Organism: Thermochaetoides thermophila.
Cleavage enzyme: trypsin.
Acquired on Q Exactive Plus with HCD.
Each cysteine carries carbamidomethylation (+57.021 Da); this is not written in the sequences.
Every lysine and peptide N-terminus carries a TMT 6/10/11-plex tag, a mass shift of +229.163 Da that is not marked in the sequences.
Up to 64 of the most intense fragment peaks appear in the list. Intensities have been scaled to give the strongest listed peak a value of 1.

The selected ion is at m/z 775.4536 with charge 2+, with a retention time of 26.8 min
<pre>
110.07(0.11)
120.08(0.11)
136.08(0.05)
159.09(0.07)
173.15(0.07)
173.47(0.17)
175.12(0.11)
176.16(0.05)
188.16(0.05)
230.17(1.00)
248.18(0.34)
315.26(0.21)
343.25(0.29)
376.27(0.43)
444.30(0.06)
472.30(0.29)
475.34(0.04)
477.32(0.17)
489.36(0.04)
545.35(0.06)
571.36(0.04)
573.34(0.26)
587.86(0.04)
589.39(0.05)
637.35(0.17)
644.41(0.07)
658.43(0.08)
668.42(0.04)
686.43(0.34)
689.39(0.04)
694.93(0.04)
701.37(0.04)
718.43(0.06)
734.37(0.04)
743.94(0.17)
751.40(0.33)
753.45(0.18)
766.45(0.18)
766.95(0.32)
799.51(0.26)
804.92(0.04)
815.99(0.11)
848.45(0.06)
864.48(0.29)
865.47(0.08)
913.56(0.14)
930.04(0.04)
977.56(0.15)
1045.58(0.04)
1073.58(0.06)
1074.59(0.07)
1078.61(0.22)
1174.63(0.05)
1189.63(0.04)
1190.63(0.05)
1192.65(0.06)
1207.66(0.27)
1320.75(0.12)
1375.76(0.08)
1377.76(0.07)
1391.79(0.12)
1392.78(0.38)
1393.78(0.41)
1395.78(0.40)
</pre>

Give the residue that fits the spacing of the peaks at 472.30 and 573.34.
Measured gap 101.04 versus residue mass 101.05: a match to threonine (T).

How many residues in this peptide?
Number of residues: 9.

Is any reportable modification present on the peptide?
No, none.

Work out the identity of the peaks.
y1 +K: 376.27
y2 +T: 477.32
y3 +C: 637.35
y4 +N: 751.40
y5 +L: 864.48
y6 +L: 977.56
y7 +T: 1078.61
y8 +E: 1207.66
b1 +I: 343.25
b2 +E: 472.30
b3 +T: 573.34
b4 +L: 686.43
b5 +L: 799.51
b6 +N: 913.56
b7 +C: 1073.58
b8 +T: 1174.63
y4-17: 734.37
y8-18: 1189.63
y8-17: 1190.63
b4-18: 668.42
a1: 315.26
a2: 444.30
a3: 545.35
a4: 658.43
a7: 1045.58
parent-18^2: 766.45
parent-17^2: 766.95
tag ion: 230.17
b7+i: 1074.59

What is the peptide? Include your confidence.
IETLLNCTK (0.99)